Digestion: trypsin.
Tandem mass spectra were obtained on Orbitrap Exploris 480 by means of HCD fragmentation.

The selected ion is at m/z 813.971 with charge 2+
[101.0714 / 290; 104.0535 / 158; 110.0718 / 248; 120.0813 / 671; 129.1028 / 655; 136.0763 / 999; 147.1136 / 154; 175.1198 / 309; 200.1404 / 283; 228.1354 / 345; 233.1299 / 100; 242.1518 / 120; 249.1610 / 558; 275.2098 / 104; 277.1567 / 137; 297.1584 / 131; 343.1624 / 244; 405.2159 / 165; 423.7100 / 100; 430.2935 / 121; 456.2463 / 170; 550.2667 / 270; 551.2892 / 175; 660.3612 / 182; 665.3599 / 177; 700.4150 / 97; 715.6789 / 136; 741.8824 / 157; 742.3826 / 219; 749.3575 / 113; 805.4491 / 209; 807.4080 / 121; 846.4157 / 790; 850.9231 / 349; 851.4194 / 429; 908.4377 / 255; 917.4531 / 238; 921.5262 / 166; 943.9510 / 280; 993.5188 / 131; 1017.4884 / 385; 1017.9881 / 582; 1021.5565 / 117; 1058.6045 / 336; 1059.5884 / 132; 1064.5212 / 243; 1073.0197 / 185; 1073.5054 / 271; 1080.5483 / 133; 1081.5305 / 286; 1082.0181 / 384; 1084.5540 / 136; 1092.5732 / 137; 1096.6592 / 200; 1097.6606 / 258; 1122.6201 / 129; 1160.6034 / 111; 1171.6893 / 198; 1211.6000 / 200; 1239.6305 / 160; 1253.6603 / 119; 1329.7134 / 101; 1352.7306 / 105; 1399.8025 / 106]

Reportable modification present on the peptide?
Nope.

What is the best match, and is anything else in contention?
NLDIIHDSIAFLKK (confidence 0.99)

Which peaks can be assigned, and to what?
{"147.11": "y_1", "275.21": "y_2", "1058.60": "y_9", "1171.69": "y_10", "1399.80": "y_12", "228.14": "b_2", "343.16": "b_3", "456.25": "b_4", "1092.57": "b_10", "1352.73": "b_12", "129.10": "y_1-H2O", "200.14": "a_2", "805.45": "parent-NH3++", "110.07": "immonium H", "120.08": "immonium F"}
Likely interfering peptide: VRYIQFADSMYFAPAQPYDR (3+, m/z 813.40): y_1 175.12, y_4 550.27, y_6 749.36, y_7 846.42, y_8 917.45, b_8 993.52, y_9 1064.52, b_9 1080.55, b_10 1211.60